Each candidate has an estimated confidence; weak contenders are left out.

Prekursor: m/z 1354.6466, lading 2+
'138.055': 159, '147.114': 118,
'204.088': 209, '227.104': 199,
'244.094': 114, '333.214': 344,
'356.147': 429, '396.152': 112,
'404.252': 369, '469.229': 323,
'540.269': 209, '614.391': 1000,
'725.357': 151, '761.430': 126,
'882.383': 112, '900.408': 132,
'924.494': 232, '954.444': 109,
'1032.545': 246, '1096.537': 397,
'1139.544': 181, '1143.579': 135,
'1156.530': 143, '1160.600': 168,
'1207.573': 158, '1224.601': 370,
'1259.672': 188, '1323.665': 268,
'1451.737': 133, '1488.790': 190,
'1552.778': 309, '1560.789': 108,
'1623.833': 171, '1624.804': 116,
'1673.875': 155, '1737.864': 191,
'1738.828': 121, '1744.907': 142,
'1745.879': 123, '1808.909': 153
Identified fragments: 614.39 = y6, 356.15 = int(PEE), 1096.54 = y10, 1224.60 = y11, 404.25 = y4, 333.21 = y3, 1552.78 = y14, 1323.67 = y12, 1032.55 = y10-64, 924.49 = y8, 540.27 = int(PEELA), 227.10 = int(PE), 1737.86 = y16, 1488.79 = y14-64, 1259.67 = y12-64, 1623.83 = y15, 1160.60 = y11-64, 1207.57 = y11-17, 1808.91 = y17, 1156.53 = b12, 1744.91 = y17-64, 1451.74 = y13, 900.41 = b9, 761.43 = y7, 147.11 = y1, 244.09 = b3, 882.38 = b9-18
Leading candidate: AGDSTPEELANATQVQGDYM(+15.99)PIASVK, 0.99
Precursor error: +5.2 ppm | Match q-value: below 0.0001 | Protein match: Large ribosomal subunit protein eL13x (RPL13D, Q9FF90) | Measured neutral mass: 2707.279 Da | Order not fixed by the main ion series: A1-D3, S4-L9, G17-D18, P21-I22, S24-V25

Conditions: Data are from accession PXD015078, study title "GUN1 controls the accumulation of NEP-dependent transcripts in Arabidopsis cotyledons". Organism(s): Arabidopsis thaliana. The protein sample was treated with trypsin for digestion. Data were collected on Q Exactive.